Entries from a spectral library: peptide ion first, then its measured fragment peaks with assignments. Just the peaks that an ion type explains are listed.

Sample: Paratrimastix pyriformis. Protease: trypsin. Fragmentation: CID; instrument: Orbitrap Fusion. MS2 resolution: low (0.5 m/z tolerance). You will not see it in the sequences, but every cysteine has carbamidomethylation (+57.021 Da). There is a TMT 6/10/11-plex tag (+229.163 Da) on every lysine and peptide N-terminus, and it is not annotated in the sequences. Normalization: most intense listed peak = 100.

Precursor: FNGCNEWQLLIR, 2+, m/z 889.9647
pic 377.39 / 12 b1
pic 491.18 / 11 b2
pic 548.31 / 10 b3
pic 642.37 / 7 y5
pic 708.36 / 8 b4
pic 822.25 / 17 b5
pic 828.50 / 43 y6
pic 881.39 / 100 prec-H2O(2+)
pic 923.41 / 8 a6
pic 934.52 / 9 b6-NH3
pic 951.39 / 52 b6
pic 957.42 / 7 y7
pic 1137.52 / 17 b7
pic 1231.74 / 11 y9
pic 1265.72 / 26 b8
pic 1288.69 / 13 y10
pic 1378.78 / 23 b9
pic 1402.87 / 37 y11
pic 1491.86 / 16 b10
pic 1604.77 / 21 b11
Confidence: high

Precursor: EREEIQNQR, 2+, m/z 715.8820
pic 515.43 / 4 b2
pic 536.95 / 18 y8(2+)
pic 658.65 / 28 y5
pic 707.28 / 100 prec-H2O(2+)
pic 773.42 / 10 b4
pic 787.41 / 2 y6
pic 898.50 / 3 y7-H2O
pic 916.45 / 6 y7
pic 997.59 / 3 b6-NH3
pic 1014.56 / 4 b6
pic 1228.62 / 3 a8
pic 1256.78 / 5 b8
Confidence: high

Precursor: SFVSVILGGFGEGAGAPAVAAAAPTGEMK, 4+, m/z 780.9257
pic 376.35 / 13 y1
pic 507.25 / 8 y2
pic 563.33 / 8 b3
pic 676.41 / 9 y4-NH3
pic 722.02 / 65 y13(2+)
pic 749.48 / 28 b5
pic 757.47 / 100 y14(2+)
pic 767.24 / 35 b14-H2O(2+)
pic 804.50 / 63 b15(2+)
pic 840.42 / 38 b16(2+)
pic 850.11 / 67 y17(2+)
pic 862.42 / 33 b6
pic 863.59 / 9 b6 isotope
pic 891.41 / 82 y6
pic 892.46 / 23 y6 isotope
pic 943.08 / 33 y19(2+)
pic 962.64 / 28 y7
pic 975.73 / 28 b7
pic 1016.70 / 10 y20(2+)
pic 1032.63 / 14 b8
pic 1089.53 / 15 b9
pic 1115.71 / 13 b23(2+)
Confidence: high